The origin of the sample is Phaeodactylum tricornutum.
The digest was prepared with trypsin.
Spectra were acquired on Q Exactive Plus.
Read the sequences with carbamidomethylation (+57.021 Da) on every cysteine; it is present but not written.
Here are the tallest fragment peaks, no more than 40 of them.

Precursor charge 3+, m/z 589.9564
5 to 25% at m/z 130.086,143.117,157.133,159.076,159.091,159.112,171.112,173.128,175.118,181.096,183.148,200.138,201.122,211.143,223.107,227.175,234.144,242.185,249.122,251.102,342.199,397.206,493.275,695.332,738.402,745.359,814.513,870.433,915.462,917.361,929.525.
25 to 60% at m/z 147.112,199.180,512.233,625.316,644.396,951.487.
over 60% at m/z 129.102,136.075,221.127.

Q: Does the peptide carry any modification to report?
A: Yes, list oxidation on M3.

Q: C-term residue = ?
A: Lysine, written K.

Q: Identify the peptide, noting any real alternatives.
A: YSM[Oxidation]KFEDILLDYSK (99%)

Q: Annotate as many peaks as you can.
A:
147.11 y1
234.14 y2
397.21 y3
512.23 y4
625.32 y5
738.40 y6
251.10 b2
917.36 b7
129.10 y1-18
130.09 y1-17
223.11 a2
342.20 internal-DIL
136.08 imm(Y)

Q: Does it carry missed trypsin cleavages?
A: 1 altogether: after K4.

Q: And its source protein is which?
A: Glucose-6-phosphate isomerase (GPI, A5XB29), residues 39 to 52; the same sequence is also encoded elsewhere (other genes: 1).

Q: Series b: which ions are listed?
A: b2 and b7.